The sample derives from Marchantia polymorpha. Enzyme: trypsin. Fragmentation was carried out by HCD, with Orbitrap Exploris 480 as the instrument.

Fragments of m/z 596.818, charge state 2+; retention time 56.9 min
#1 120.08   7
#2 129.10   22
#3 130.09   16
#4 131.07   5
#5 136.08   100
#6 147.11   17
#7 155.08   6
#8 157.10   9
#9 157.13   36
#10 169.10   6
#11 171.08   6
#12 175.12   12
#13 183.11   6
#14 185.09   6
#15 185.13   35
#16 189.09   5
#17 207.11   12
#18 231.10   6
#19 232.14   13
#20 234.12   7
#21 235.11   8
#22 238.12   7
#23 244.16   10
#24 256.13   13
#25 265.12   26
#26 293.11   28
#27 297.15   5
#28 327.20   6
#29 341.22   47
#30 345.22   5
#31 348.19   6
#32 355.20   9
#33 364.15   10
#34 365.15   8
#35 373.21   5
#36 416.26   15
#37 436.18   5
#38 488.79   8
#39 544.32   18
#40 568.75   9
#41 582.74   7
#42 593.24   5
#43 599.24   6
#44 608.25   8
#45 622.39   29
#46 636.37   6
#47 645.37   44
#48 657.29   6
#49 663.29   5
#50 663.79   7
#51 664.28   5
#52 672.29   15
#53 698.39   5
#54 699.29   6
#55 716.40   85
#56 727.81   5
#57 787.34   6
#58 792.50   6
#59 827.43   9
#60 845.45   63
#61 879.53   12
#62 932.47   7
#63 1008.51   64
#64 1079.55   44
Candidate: IAYEATQALGR, very strong, 99%
Modified residues: none
Bond coverage: 10 of 10
Peak labels: 175.12 = y1 | 232.14 = y2 | 345.22 = y3 | 416.26 = y4 | 544.32 = y5 | 645.37 = y6 | 716.40 = y7 | 845.45 = y8 | 1008.51 = y9 | 1079.55 = y10 | 185.13 = b2 | 348.19 = b3 | 698.39 = y7-H2O | 827.43 = y8-H2O | 157.13 = a2 | 207.11 = internal AY-CO | 235.11 = internal AY | 265.12 = internal YE-CO | 293.11 = internal YE | 364.15 = internal AYE | 136.08 = imm(Y)